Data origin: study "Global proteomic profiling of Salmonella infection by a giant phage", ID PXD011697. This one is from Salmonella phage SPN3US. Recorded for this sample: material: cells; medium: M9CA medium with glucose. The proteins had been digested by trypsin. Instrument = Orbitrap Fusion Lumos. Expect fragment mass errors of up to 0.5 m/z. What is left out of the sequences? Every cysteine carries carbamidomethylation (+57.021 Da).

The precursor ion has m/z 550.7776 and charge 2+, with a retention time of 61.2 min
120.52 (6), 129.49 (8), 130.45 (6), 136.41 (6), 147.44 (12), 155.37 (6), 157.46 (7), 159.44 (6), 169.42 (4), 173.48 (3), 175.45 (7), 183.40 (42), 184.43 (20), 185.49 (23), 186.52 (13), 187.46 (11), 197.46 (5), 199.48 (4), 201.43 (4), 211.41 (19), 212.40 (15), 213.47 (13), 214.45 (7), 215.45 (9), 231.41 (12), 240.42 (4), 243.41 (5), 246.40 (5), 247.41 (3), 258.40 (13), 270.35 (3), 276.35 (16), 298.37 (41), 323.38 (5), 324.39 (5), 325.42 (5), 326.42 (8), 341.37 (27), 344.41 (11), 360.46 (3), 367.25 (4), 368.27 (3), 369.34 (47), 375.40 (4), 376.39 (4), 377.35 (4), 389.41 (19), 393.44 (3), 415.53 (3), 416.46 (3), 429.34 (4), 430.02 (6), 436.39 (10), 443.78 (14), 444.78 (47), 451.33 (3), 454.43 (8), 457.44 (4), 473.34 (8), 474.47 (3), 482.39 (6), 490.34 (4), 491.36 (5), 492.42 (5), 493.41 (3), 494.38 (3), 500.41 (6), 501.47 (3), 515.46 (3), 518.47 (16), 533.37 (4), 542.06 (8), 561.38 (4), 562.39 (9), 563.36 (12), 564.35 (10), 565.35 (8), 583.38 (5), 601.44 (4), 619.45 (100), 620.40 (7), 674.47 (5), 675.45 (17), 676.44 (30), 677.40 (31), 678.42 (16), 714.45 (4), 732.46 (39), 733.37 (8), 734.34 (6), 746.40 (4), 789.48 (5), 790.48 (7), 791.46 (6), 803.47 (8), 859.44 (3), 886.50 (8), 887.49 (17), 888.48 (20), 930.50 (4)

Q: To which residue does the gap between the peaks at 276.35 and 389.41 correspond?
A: Gap of 113.06 observed, consistent with residue mass 113.08 for leucine or isoleucine (L/I).

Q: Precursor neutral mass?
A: Multiplying (m/z − 1.00728) by 2 gives a neutral mass of 1099.541 Da.

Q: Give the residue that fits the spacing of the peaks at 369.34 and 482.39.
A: The observed gap, 113.05, agrees with the residue mass of leucine or isoleucine (L/I), 113.08.

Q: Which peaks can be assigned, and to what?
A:
mz,ion
619.45,y5
369.34,b4
183.40,b2
298.37,b3
732.46,y6
341.37,a4
389.41,y3
276.35,y2
518.47,y4
258.40,y2-H2O
147.44,y1
542.06,precursor-H2O++
733.37,y6 isotope
620.40,y5 isotope
482.39,b5
500.41,y4-H2O
583.38,b6
270.35,a3

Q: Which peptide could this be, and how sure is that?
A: [-17.0265]-QADAITEIEK - near certain